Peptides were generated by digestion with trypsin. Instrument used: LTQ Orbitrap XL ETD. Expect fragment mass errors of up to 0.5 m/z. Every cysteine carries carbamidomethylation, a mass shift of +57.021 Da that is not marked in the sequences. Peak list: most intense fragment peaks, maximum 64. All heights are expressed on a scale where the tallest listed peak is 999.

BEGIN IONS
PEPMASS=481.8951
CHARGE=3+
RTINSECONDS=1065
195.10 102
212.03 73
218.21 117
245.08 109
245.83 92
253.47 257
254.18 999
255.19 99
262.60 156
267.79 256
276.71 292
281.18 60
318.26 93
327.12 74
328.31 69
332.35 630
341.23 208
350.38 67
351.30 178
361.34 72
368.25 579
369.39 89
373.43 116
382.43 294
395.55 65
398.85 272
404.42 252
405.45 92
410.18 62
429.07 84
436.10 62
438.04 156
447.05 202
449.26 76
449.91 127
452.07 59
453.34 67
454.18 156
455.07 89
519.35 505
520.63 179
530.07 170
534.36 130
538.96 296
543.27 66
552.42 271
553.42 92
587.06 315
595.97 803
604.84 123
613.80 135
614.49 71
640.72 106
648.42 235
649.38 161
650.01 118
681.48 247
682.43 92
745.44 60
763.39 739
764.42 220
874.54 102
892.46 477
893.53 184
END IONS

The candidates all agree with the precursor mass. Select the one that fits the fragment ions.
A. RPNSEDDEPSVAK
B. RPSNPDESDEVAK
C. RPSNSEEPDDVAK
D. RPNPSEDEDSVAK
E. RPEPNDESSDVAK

Choice D, RPNPSEDEDSVAK. The number of matched b and y ions is 13 for A, 14 for B, 10 for C, 20 for D and 7 for E.

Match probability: 0.99
Peak labels:
- y2, 218.21
- y4, 404.42
- y5, 519.35
- y6, 648.42
- y7, 763.39
- y7^2, 382.43
- y8, 892.46
- y8^2, 447.05
- y10^2, 538.96
- y11^2, 595.97
- b2, 254.18
- b3, 368.25
- b5, 552.42
- b5^2, 276.71
- b6, 681.48
- b6^2, 341.23
- b7^2, 398.85
- b11^2, 613.80
- y7-H2O, 745.44
- b3-H2O, 350.38
- b5-H2O, 534.36
- b6-H2O^2, 332.35
- b11-H2O^2, 604.84
- b3 isotope, 369.39
- y4 isotope, 405.45
- b5 isotope, 553.42
- b6 isotope, 682.43
- y7 isotope, 764.42
- y8 isotope, 893.53